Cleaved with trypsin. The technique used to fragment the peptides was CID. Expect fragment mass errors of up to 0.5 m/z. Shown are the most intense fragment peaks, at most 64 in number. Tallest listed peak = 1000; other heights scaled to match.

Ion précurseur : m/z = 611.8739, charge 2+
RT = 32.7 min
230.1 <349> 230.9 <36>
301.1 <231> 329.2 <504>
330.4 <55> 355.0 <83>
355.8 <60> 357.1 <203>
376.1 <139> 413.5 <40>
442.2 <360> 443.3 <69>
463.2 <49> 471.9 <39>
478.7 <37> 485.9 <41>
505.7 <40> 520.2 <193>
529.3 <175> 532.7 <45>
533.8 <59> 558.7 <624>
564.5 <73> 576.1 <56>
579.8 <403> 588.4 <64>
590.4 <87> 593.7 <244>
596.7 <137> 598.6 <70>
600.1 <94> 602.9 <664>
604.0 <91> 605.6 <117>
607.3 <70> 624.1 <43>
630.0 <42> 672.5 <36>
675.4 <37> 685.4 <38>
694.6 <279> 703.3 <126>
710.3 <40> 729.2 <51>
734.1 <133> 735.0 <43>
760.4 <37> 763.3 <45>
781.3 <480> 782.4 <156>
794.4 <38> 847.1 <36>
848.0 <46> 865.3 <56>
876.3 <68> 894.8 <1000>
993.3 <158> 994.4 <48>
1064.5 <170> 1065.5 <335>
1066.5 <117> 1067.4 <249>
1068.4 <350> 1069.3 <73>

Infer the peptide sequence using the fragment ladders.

The neutral mass of the precursor (m/z 611.8739, 2+) is 1221.733 Da.

Start at 19.018 (water plus a proton) and follow the y series from the C-terminus:
y1 376.1: +357.1 = K(+229.16)
y2 463.2: +87.1 = S
y3 520.2: +57.0 = G
y4 607.3: +87.1 = S
y6 781.3: +174.0 = tentatively S + S
y7 894.8: +113.5 = L/I
Mass difference, last y ion to MH+: 327.9 = V with the terminal +229.16

The b series goes from the N-terminus, and its starting value is a proton (1.007):
b1 329.2: +328.2 = V with the terminal +229.16
b2 442.2: +113.0 = L/I
b3 529.3: +87.1 = S
b5 703.3: +174.0 = tentatively S + S
b6 760.4: +57.1 = G
Final b -> MH+ less water: 444.3 = a gap that could be K(+229.16) + S

Given the precursor mass, the b ion at 529.3 and the y ion at 607.3 break bonds that are 87.1 apart: S

Peptide: (+229.16)-VISSSGSK(+229.16) | calculated mass: 1221.733 Da. The masses do not tell L from I, so that choice is not read from the ladders.

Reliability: 0.99
Marked peaks: 301.1 = a(1), 329.2 = b(1), 376.1 = y(1), 442.2 = b(2), 443.3 = b(2) isotope, 463.2 = y(2), 520.2 = y(3), 529.3 = b(3), 588.4 = a(4), 590.4 = y(4)-NH3, 602.9 = parent-H2O++, 607.3 = y(4), 675.4 = a(5), 685.4 = b(5)-H2O, 703.3 = b(5), 760.4 = b(6), 763.3 = y(6)-H2O, 781.3 = y(6), 782.4 = y(6) isotope, 876.3 = y(7)-H2O, 894.8 = y(7)